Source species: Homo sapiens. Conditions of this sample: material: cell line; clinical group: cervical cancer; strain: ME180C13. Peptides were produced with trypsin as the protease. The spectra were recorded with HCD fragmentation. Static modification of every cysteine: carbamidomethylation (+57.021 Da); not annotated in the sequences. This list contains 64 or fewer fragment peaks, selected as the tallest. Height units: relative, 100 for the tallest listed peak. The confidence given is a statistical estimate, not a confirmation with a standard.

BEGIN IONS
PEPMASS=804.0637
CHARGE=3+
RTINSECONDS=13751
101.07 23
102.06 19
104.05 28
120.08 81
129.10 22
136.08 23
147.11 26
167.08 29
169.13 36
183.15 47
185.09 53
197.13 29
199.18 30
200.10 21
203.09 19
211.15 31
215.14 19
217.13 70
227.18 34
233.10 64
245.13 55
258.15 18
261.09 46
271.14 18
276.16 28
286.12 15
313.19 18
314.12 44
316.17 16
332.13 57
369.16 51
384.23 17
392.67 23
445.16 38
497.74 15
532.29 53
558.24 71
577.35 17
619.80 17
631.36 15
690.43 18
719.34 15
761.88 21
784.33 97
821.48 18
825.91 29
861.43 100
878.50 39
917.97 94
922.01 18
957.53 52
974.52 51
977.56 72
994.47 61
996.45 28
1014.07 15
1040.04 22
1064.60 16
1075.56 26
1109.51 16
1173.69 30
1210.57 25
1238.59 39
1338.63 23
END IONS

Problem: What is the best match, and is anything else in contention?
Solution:
1) EMAMLIAQALQTINYGRDDEK, very likely

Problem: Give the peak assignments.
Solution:
- 101.07: imm Q
- 102.06: a1
- 104.05: imm M
- 129.10: y1-18
- 136.08: imm Y
- 147.11: y1
- 197.13: internal TI-18
- 199.18: internal LI-28
- 200.10: internal AQ
- 203.09: internal MA
- 215.14: internal TI
- 227.18: internal LI
- 233.10: a2
- 258.15: y2-18
- 261.09: b2
- 271.14: internal AQA
- 276.16: y2
- 313.19: internal IAQ
- 314.12: b3-18
- 316.17: internal AML
- 332.13: b3
- 384.23: internal IAQA
- 445.16: b4-18
- 558.24: b5-18
- 719.34: y6
- 761.88: y13^2
- 825.91: y14^2
- 861.43: y15^2
- 917.97: y16^2
- 974.52: y17^2
- 996.45: y8
- 1040.04: y18^2
- 1075.56: y19^2
- 1210.57: y10
- 1338.63: y11

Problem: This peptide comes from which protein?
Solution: Inositol monophosphatase 2 (IMPA2, O14732), residues 268 to 288.